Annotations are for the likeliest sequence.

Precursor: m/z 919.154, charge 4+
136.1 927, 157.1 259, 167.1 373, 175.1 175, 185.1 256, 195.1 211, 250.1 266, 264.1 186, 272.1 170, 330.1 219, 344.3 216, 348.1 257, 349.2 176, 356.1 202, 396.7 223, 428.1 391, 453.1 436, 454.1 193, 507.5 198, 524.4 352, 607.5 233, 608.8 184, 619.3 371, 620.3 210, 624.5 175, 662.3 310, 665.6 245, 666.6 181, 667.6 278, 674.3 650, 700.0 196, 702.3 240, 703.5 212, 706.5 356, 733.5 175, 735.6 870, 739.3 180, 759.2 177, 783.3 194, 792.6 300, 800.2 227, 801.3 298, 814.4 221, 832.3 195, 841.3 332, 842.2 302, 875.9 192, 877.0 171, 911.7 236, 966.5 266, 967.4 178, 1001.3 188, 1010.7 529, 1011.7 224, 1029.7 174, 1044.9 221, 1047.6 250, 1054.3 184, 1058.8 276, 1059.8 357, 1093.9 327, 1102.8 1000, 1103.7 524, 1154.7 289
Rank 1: not identified

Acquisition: Sample origin: Mus musculus. MS instrument: Orbitrap Fusion Lumos. The fragment scans are low resolution (about ±0.5 m/z).